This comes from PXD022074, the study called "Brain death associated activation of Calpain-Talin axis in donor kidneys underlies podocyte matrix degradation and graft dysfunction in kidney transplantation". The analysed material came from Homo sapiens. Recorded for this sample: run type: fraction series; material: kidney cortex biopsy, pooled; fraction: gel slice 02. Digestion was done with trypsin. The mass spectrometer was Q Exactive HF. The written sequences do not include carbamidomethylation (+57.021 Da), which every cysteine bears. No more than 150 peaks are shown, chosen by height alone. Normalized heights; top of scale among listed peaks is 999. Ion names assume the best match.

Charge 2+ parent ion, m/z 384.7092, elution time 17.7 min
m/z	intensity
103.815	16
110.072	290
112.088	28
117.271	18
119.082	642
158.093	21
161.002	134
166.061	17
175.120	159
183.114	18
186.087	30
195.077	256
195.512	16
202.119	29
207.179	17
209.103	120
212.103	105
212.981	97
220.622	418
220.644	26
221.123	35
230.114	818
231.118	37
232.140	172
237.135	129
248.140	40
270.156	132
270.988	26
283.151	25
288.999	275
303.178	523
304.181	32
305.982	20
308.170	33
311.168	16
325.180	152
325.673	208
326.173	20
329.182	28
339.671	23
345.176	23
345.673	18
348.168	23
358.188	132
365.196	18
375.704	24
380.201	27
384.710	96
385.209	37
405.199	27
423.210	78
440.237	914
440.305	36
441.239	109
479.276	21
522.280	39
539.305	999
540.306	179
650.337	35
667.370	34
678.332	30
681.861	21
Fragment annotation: {"175.120": "y1", "232.140": "y2", "303.178": "y3", "440.237": "y4", "220.622": "y4 2+", "539.305": "y5", "270.156": "y5 2+", "667.370": "y6", "230.114": "b2", "329.182": "b3", "158.093": "y1-NH3", "423.210": "y4-NH3", "522.280": "y5-NH3", "650.337": "y6-NH3", "325.673": "y6-NH3 2+", "212.103": "b2-H2O", "311.168": "b3-H2O", "202.119": "a2", "375.704": "parent-H2O 2+", "384.710": "parent 2+", "209.103": "int(HA)", "237.135": "int(VH)", "308.170": "int(VHA)", "365.196": "int(QVH)", "110.072": "imm(H)", "112.088": "imm(R-NH3)", "221.123": "y4 2+ 13C", "231.118": "b2 13C", "304.181": "y3 13C", "326.173": "y6-NH3 2+ 13C", "385.209": "parent 2+ 13C", "441.239": "y4 13C", "540.306": "y5 13C"}
Best hit: TQVHAGR (very strong)
Modified residues: none; Precursor mass error: +0.0 ppm; Matched intensity: 73%; Backbone bonds with an ion: 6 of 6; Source protein: Basement membrane-specific heparan sulfate proteoglycan core protein (HSPG2, P98160); Protein positions: 1965-1971; Organism: Homo sapiens; Neutral mass: 767.404 Da; Stretches of unproven order: none